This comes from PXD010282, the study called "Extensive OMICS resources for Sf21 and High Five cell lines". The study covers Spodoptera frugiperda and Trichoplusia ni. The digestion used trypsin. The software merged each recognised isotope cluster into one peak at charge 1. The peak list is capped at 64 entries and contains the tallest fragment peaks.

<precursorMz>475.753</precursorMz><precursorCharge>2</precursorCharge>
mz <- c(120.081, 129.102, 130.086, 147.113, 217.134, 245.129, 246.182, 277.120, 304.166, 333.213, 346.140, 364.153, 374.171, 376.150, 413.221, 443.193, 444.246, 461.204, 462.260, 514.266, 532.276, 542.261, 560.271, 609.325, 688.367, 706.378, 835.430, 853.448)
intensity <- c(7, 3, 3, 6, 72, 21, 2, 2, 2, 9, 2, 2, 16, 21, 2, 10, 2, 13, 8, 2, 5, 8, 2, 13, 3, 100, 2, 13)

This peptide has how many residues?
Its length is 8 residues.

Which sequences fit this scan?
- PFPFESVK (99%)

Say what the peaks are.
706.378 is y_6; 217.134 is a_2; 245.129 is b_2; 374.171 is internal PFE; 609.325 is y_5; 461.204 is internal PFES; 853.448 is y_7; 333.213 is y_3; 462.260 is y_4; 120.081 is immonium F; 147.113 is y_1; 688.367 is y_6-H2O; 129.102 is y_1-H2O; 130.086 is y_1-NH3; 444.246 is y_4-H2O; 246.182 is y_2; 364.153 is internal FES; 835.430 is y_7-H2O; 560.271 is internal PFESV; 277.120 is internal FE; 346.140 is internal FES-H2O

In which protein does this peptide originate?
SFRICE_010656 (SFRICE_010656, A0A2H1V878, Spodoptera frugiperda), residues 637 to 644; the same sequence is also encoded elsewhere (other genes: 2).

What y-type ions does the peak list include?
y1, y2, y3, y4, y5, y6 and y7.

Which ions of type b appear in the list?
b2.

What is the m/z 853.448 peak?
At m/z 853.448 the ion is y_7, which denotes the last 7 residues (FPFESVK), charge 1+.